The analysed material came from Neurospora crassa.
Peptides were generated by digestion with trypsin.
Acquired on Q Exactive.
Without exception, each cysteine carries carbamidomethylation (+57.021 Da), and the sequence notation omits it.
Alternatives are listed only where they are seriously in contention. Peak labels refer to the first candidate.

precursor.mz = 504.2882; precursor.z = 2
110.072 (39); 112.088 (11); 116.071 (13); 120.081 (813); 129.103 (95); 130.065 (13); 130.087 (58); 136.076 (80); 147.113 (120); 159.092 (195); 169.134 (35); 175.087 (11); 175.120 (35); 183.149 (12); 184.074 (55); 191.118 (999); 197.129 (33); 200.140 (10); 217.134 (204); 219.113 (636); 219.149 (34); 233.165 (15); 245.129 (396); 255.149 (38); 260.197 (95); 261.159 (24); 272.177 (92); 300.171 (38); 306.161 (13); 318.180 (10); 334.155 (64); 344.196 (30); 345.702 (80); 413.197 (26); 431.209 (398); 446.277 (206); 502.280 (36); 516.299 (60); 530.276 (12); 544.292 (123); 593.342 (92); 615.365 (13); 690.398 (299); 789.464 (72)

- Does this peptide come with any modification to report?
  No, there is none to report.

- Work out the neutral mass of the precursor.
  In daltons, 1006.562, from (m/z − 1.00728) × 2.

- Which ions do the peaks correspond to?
  147.113 y1 +K | 260.197 y2 +L | 446.277 y3 +W | 593.342 y4 +F | 690.398 y5 +P | 345.702 y5²⁺ | 789.464 y6 +V | 219.113 b2 +AF | 318.180 b3 +V | 129.103 y1-H2O | 130.087 y1-NH3 | 300.171 b3-H2O | 544.292 b5-H2O | 191.118 a2 | 169.134 int(VP-CO) | 197.129 int(VP) | 217.134 int(PF-CO) | 245.129 int(PF) | 306.161 int(FW-CO) | 334.155 int(FW) | 344.196 int(FVP) | 431.209 int(PFW) | 530.276 int(VPFW) | 120.081 imm F | 159.092 imm W

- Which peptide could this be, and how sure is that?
  1. AFVPFWLK - 0.99

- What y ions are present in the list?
  y1, y2, y3, y4, y5 and y6.

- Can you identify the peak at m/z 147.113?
  Assignment for m/z 147.113: y1, i.e. the last residue (K), charge 1+.

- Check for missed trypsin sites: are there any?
  No, none.

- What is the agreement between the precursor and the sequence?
  Theoretical m/z 504.2893; mass error -2.2 ppm.